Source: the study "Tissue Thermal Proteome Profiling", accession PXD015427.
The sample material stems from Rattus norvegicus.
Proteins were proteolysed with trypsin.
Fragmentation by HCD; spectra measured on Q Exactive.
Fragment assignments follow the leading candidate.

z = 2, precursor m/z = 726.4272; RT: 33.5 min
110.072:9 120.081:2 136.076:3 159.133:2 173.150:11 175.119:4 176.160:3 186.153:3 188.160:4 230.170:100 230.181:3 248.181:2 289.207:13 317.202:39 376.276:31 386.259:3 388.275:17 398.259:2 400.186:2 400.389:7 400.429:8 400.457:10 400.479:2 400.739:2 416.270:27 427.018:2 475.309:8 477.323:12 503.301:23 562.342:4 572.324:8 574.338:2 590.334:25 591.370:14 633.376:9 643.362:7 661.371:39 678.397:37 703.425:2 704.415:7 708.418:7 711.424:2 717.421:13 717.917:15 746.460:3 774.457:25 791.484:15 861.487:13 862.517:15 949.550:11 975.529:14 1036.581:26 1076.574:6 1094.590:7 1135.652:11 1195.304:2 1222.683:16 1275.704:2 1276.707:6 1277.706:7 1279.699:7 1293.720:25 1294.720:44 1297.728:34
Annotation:
mz,ion
376.276,y1
477.323,y2
591.370,y3
678.397,y4
791.484,y5
862.517,y6
949.550,y7
1036.581,y8
1135.652,y9
317.202,b1
416.270,b2
503.301,b3
590.334,b4
661.371,b5
774.457,b6
861.487,b7
975.529,b8
1076.574,b9
574.338,y3-17
398.259,b2-18
572.324,b4-18
643.362,b5-18
289.207,a1
388.275,a2
475.309,a3
562.342,a4
633.376,a5
746.460,a6
717.421,parent-18^2+
717.917,parent-17^2+
230.170,whole tag
Proposed peptide: (tmt)-SVSSALSNTK(tmt) (99%)
Mods: a TMT 6/10/11-plex tag on the N-terminus and a TMT 6/10/11-plex tag on K10
Elemental formula: C56[13C]8H112N14[15N]2O21
Theoretical neutral mass: 1450.8397 Da
Error: +0.1 ppm
Matched intensity: 70%
Bond coverage: 9 of 9